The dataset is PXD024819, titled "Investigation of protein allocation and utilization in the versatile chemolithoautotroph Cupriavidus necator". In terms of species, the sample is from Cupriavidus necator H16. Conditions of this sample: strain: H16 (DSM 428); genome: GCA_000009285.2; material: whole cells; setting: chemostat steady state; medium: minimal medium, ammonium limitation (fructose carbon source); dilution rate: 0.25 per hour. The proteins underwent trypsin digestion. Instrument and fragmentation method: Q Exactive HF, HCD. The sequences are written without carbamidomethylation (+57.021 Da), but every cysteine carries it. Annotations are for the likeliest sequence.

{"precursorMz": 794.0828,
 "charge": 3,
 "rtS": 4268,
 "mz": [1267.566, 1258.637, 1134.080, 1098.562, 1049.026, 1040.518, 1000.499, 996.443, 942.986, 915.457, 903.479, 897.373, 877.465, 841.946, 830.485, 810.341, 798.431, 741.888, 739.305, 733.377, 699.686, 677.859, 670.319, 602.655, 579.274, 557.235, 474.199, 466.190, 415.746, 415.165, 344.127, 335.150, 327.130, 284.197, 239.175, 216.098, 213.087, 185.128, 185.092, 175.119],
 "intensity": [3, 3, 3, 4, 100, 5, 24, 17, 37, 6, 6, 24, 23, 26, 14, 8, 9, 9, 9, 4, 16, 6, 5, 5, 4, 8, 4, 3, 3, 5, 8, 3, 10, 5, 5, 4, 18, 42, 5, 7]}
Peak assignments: 1049.026: y18^2 | 185.128: b2 | 942.986: y16^2 | 841.946: y14^2 | 1000.499: y17^2 | 877.465: y15^2 | 213.087: int. PD | 699.686: y18^3 | 830.485: y7 | 741.888: y12^2 | 798.431: y13^2 | 344.127: int. PDM | 175.119: y1 | 677.859: y11^2 | 284.197: b3 | 415.165: int. PDMA | 185.092: int. PD-CO | 1040.518: y18-NH3^2 | 1098.562: y19^2 | 733.377: y12-NH3^2 | 415.746: y7^2 | 1134.080: y20^2
Match: LAVPDMASLQYVFDAVSEIRR
Posterior probability: 99%
Modified residues: none
Molecular formula: C106H170N28O32S
Matched intensity: 75%
Cleavages seen: 12 of 20
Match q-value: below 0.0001
Protein: Uroporphyrinogen decarboxylase (hemE, Q0K5N1)
Protein positions: 112-132
Observed mass: 2379.227 Da